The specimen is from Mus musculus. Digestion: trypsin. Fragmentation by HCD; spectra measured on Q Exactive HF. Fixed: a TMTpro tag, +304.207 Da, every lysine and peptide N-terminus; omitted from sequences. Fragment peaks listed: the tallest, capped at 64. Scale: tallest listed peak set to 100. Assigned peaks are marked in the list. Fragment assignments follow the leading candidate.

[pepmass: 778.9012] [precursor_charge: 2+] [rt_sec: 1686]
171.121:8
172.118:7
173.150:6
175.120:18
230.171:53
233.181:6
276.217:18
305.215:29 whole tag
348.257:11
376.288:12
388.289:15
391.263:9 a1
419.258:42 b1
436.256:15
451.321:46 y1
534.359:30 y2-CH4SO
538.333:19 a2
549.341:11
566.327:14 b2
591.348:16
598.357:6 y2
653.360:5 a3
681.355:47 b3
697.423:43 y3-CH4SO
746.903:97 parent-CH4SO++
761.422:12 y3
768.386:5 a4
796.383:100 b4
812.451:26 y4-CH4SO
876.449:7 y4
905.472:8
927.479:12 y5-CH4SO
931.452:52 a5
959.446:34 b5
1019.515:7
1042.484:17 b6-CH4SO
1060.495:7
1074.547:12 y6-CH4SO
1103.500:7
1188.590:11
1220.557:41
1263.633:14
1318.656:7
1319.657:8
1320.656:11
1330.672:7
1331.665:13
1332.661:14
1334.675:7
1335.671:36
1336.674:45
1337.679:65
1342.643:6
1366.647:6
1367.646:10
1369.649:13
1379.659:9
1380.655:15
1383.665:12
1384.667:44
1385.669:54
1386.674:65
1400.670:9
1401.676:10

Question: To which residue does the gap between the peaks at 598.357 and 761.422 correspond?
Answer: A residue mass of 163.063, that of tyrosine (Y), matches the observed gap of 163.065.

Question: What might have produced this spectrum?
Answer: NFDDYM[Oxidation]K
Assignment confidence: high, 99%

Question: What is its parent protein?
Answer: Fatty acid-binding protein, heart (Fabp3, P11404), residues 16 to 22; the same sequence is also encoded elsewhere (other genes: 1).

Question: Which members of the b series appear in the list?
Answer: b1, b2, b3, b4 and b5.

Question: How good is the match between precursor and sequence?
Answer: Calc. m/z 778.8992, error +2.6 ppm.

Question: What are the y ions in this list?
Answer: y1, y2, y3 and y4.